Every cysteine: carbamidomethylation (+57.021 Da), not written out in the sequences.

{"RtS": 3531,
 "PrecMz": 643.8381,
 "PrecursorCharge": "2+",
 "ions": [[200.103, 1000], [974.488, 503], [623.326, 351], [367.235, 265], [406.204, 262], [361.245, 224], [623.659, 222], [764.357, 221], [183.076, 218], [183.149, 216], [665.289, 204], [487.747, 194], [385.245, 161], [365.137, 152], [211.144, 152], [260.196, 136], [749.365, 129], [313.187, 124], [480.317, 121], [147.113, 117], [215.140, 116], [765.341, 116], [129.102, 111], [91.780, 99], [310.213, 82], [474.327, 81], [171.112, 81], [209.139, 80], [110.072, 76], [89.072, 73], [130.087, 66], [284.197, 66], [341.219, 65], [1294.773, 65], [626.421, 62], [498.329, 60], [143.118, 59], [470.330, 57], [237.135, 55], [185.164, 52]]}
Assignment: AQIPIVGSN[Deamidated]GSSR
Probability correct: 85%
Calculated monoisotopic mass: 1285.6626 Da
Error: -0.8 ppm
Cleavages seen: 5 of 12
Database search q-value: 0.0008
Organism: Mus musculus
Precursor neutral mass: 1285.662 Da
Order taken from the database: A1-Q2, P4-I5, G7-N9, G10-R13
Annotated peaks: b2-NH3+ at 183.076 | int. IP-CO at 183.149 | b2+ at 200.103 | int. IP at 211.144 | int. PIV at 310.213 | b3+ at 313.187 | int. PIVG at 367.235 | y4+ at 406.204 | y10++ at 487.747 | y7+ at 665.289 | y8+ at 764.357 | y10+ at 974.488

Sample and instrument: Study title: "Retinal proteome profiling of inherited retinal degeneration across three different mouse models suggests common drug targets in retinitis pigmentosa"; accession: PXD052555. In terms of species, the sample is from Mus musculus. Experimental condition: material: retina; genotype: Pde6b rd10 homozygous; health: retinitis pigmentosa model; time: postnatal day 38; setting: dark rearing to postnatal day 28, then cyclic light rearing for 9 days; sex: male. Protease for the digest: trypsin. Spectra were recorded on Q Exactive using HCD fragmentation.